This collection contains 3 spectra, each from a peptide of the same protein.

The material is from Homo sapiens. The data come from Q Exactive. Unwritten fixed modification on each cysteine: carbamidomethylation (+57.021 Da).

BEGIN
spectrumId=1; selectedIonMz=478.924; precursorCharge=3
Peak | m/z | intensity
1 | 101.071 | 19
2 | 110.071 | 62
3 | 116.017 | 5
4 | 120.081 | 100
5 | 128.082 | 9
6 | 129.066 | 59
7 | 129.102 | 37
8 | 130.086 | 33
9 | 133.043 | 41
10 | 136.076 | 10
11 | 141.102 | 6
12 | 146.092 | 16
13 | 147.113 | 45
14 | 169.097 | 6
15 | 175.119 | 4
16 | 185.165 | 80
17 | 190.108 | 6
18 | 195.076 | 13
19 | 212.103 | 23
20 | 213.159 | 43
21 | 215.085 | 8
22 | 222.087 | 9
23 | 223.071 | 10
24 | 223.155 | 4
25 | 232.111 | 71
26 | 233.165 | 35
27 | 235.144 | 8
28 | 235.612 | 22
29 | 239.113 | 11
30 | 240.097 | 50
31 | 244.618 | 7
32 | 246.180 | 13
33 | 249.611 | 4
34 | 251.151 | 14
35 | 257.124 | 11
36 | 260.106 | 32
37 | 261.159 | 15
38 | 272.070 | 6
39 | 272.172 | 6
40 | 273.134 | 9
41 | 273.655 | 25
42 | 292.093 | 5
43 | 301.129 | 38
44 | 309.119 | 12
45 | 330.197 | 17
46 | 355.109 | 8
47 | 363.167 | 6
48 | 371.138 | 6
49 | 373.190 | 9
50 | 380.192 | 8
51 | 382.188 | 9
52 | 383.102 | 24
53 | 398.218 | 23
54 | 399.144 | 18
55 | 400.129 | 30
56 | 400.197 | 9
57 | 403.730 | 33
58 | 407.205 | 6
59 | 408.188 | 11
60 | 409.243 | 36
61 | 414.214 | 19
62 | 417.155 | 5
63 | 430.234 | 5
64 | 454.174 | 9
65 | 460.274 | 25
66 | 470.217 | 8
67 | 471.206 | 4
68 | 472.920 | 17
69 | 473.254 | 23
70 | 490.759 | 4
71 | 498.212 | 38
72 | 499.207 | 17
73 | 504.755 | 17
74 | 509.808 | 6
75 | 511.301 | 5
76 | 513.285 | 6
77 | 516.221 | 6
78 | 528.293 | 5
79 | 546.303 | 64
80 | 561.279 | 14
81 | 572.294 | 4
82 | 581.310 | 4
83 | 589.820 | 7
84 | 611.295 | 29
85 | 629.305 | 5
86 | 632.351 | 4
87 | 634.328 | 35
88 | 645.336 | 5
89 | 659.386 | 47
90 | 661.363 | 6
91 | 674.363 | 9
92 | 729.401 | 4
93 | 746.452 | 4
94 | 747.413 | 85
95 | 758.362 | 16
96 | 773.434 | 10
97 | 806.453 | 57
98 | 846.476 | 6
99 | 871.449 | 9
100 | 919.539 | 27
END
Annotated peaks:
- y1, 147.113
- y2, 246.180
- y3, 409.243
- y4, 546.303
- y4^2, 273.655
- y5, 659.386
- y5^2, 330.197
- y6, 806.453
- y6^2, 403.730
- y7, 919.539
- y7^2, 460.274
- y8^2, 509.808
- y9^2, 589.820
- b2, 257.124
- b3, 417.155
- b4, 516.221
- b5, 629.305
- y1-H2O, 129.102
- y1-NH3, 130.086
- y4-H2O, 528.293
- y9-NH3^2, 581.310
- y10-NH3^2, 645.336
- b2-H2O, 239.113
- b2-NH3, 240.097
- b3-H2O, 399.144
- b3-NH3, 400.129
- b4-H2O, 498.212
- b5-H2O, 611.295
- b6-H2O, 758.362
- b7-H2O, 871.449
- b8-H2O^2, 504.755
- a1, 101.071
- precursor-H2O^3, 472.920
- int. VL-CO, 185.165
- int. VL, 213.159
- int. LH-CO, 223.155
- int. CV-CO, 232.111
- int. LF-CO, 233.165
- int. LH, 251.151
- int. CV, 260.106
- int. LF, 261.159
- int. HY-CO, 273.134
- int. HY, 301.129
- int. CVL, 373.190
- int. FLH, 398.218
- int. HYV, 400.197
- int. LHY, 414.214
- int. LFLH, 511.301
- int. LHYV, 513.285
- int. FLHY, 561.279
- imm. H, 110.071
- imm. F, 120.081
- imm. C(cam), 133.043
- imm. Y, 136.076
- precursor-H2O^3 13C, 473.254
- b4-H2O 13C, 499.207
Interpretation: QQCVLFLHYVK
Chance of being right: 99%

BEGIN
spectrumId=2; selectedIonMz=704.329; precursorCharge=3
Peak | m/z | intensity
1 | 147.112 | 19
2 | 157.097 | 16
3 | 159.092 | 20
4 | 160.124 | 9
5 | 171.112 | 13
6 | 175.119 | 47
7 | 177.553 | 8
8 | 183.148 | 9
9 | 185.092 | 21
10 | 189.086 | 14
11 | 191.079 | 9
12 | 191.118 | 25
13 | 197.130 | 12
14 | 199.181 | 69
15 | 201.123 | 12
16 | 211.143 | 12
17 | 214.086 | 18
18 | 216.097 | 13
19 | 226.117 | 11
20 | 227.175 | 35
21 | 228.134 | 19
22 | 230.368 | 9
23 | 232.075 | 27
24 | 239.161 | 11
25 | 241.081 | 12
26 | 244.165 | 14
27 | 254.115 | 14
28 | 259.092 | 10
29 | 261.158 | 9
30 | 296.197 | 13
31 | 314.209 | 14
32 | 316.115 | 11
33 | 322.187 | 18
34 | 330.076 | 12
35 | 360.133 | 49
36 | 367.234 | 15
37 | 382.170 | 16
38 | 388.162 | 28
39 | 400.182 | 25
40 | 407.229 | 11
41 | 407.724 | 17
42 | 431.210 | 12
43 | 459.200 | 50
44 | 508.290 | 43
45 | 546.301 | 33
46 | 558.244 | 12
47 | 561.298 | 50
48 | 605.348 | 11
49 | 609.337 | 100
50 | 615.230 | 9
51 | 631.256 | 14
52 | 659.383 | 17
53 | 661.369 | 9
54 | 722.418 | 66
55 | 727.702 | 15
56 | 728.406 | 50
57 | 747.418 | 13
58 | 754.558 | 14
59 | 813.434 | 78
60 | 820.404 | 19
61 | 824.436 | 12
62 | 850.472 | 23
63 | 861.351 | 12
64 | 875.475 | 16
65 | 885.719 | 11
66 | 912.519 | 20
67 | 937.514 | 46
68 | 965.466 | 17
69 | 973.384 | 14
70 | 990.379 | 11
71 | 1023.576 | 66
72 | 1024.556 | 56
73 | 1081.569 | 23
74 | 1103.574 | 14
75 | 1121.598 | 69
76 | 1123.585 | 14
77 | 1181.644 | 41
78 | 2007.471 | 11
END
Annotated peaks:
- y1, 175.119
- y2, 322.187
- y4, 508.290
- y5, 609.337
- y6, 722.418
- y7, 850.472
- y8, 937.514
- y9, 1024.556
- y10, 1121.598
- y10^2, 561.298
- b2, 232.075
- b3, 360.133
- b4, 459.200
- b8, 861.351
- b9, 990.379
- y10-H2O, 1103.574
- a4, 431.210
- int. CQV, 388.162
- int. PSSQ, 400.182
Interpretation: ACQVGSEEEPSSQLTSVFR
Chance of being right: 99%

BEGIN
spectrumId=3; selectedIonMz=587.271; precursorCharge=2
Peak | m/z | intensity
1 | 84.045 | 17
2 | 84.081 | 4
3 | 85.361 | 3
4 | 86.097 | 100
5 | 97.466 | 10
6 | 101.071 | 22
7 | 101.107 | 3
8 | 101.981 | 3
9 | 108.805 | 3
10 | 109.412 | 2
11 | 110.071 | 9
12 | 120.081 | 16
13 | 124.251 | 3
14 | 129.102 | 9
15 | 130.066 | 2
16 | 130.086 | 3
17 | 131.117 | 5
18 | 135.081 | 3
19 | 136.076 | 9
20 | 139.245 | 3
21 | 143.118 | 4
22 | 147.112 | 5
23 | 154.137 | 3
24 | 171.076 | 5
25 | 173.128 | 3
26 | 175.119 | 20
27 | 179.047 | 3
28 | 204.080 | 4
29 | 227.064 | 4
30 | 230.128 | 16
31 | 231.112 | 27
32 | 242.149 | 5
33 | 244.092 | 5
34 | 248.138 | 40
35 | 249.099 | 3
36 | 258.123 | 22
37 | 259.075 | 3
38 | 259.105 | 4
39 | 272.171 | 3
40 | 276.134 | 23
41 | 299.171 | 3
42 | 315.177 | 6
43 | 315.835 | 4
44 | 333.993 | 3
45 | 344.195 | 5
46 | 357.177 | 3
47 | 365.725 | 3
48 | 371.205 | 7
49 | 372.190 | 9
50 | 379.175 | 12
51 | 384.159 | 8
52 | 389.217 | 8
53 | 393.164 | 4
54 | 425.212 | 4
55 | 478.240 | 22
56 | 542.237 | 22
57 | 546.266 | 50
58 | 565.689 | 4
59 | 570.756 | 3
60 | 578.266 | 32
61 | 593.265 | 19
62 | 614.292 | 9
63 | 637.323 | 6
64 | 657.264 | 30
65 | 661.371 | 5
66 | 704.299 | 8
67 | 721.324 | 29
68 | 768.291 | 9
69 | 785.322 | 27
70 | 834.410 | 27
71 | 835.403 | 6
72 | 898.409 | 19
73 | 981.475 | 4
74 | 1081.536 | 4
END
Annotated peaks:
- y1, 175.119
- y3, 379.175
- y4, 542.237
- y5, 657.264
- y6, 785.322
- y6^2, 393.164
- y7, 898.409
- b2, 276.134
- b3, 389.217
- y3-CH4SO, 315.177
- y4-CH4SO, 478.240
- y5-CH4SO, 593.265
- y6-CH4SO, 721.324
- y6-NH3, 768.291
- y6-H2O^2, 384.159
- y7-CH4SO, 834.410
- y8-CH4SO, 981.475
- b2-H2O, 258.123
- b2-NH3, 259.105
- b3-H2O, 371.205
- b3-NH3, 372.190
- b5-H2O, 614.292
- a1, 101.071
- a2, 248.138
- precursor-H2O^2, 578.266
- int. IQ, 242.149
- int. QD, 244.092
- int. IQD, 357.177
- imm. Q-NH3, 84.045
- imm. L/I, 86.097
- imm. F, 120.081
- imm. Y, 136.076
- y7-CH4SO 13C, 835.403
Interpretation: QFIQDYGM(+15.99)R
Chance of being right: 99%

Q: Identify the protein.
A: Protein MMS22-like (MMS22L, Q6ZRQ5).

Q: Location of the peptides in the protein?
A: QQCVLFLHYVK (128-138), ACQVGSEEEPSSQLTSVFR (1143-1161), QFIQDYGMR (1162-1170).

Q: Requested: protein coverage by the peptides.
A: Residues covered: 39; residues in the protein: 1243; coverage: 3%.